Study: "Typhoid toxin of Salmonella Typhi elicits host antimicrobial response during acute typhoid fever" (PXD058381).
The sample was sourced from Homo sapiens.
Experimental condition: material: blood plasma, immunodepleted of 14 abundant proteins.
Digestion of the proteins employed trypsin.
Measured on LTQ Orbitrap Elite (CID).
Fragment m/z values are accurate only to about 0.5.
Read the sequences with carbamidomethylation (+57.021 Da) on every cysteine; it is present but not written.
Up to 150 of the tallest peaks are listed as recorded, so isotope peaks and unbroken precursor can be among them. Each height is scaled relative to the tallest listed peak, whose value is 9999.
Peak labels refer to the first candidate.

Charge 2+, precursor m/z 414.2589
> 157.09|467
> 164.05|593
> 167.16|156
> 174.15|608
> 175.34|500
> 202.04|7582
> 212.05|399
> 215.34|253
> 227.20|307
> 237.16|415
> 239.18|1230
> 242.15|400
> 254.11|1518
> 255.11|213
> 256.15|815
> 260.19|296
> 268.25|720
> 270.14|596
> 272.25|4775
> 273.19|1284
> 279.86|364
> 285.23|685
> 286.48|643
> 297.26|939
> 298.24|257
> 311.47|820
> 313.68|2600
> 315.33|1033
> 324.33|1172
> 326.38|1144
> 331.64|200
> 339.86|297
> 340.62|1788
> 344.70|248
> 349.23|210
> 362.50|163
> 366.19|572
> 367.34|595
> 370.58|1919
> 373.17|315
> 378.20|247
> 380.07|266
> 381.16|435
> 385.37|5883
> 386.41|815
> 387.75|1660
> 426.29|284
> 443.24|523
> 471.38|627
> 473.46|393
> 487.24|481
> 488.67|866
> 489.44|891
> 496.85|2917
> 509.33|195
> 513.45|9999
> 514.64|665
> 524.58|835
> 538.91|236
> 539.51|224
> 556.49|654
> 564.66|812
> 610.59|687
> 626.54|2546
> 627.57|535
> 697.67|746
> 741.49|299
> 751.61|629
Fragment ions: y2 +PR 272.25, y3 +L 385.37, y4 +K 513.45, b3 +SLN 315.33, b4 +K 443.24, b5 +L 556.49, y2-H2O 254.11, y3-H2O 367.34, b3-H2O 297.26, b4-NH3 426.29, y3 13C 386.41, y4 13C 514.64
Sequence: SLNKLPR - 90%; else SNLKLPR - 10%
Modified residues: none
Monoisotopic mass: 826.5025 Da
Precursor mass error: +0.9 ppm
Share of listed intensity explained: 37%
Organism: Homo sapiens